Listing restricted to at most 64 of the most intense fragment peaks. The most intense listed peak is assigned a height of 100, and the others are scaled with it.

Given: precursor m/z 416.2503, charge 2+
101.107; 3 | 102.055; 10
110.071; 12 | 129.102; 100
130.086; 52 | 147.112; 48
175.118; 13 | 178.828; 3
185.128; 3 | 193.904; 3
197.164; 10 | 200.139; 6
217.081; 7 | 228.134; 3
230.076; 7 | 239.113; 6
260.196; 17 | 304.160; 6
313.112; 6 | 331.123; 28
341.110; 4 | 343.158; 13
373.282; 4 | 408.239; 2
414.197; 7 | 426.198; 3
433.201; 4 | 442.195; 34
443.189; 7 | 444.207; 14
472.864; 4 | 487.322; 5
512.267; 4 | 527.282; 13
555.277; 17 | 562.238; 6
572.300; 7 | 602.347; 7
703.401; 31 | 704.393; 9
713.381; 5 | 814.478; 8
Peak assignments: 101.107 a(1)+, 129.102 y(1)-H2O+, 130.086 y(1)-NH3+, 147.112 y(1)+, 200.139 NL-CO internal, 217.081 TD internal, 228.134 NL internal, 230.076 DN internal, 260.196 y(2)+, 313.112 TDN-H2O internal, 331.123 TDN internal, 343.158 DNL internal, 373.282 y(3)+, 442.195 b(4)-NH3+, 444.207 TDNL internal, 487.322 y(4)+, 555.277 b(5)-NH3+, 572.300 b(5)+, 602.347 y(5)+, 703.401 y(6)+
Best hit: KTDNLLK
Match confidence: 99%
Close rivals: none
Modified residues: none | Precursor error: -0.1 ppm | Bonds covered: 6 of 6 | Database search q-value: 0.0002 | Stretches of unproven order: none

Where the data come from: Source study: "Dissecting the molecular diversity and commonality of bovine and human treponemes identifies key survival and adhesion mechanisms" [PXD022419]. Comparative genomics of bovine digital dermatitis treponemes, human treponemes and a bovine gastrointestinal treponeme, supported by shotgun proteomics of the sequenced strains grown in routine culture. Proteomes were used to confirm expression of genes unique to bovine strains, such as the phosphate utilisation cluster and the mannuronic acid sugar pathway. The sample: material: cell pellet. Protein digestion was performed with trypsin. Instrument used: Q Exactive.